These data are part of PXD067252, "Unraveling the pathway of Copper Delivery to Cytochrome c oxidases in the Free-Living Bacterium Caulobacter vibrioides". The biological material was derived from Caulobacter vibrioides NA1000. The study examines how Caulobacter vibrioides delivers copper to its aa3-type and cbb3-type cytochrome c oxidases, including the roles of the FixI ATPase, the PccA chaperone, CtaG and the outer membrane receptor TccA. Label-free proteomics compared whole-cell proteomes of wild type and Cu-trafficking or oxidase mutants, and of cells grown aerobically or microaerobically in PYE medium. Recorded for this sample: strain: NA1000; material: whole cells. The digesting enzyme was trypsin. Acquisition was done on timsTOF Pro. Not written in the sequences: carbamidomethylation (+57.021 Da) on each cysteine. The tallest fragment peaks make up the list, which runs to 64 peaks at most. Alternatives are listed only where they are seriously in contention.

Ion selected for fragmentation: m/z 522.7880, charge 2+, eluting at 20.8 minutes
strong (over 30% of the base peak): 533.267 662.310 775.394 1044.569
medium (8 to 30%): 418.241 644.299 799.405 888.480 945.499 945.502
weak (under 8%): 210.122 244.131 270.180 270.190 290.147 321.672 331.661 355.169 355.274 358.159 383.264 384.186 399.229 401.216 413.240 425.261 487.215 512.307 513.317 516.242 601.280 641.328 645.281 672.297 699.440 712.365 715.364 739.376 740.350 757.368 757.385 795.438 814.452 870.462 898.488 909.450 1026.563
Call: VGILEDKDR (very strong)
PTMs: none
Elemental formula: C44H77N13O16
Precursor mass error: +0.3 ppm
Bond coverage: 8 of 8
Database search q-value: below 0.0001
Observed mass: 1043.561 Da
Residues whose order the peaks leave open: none
Fragment ions:
  244.131 DK internal
  270.180 b3
  290.147 y2
  331.661 y5^2
  358.159 LED internal
  383.264 b4
  401.216 y3-NH3
  413.240 GILE internal
  418.241 y3
  512.307 b5
  516.242 y4-NH3
  533.267 y4
  644.299 y5-H2O
  645.281 y5-NH3
  662.310 y5
  757.385 y6-H2O
  775.394 y6
  870.462 b8
  888.480 y7
  945.499 y8
  1044.569 parent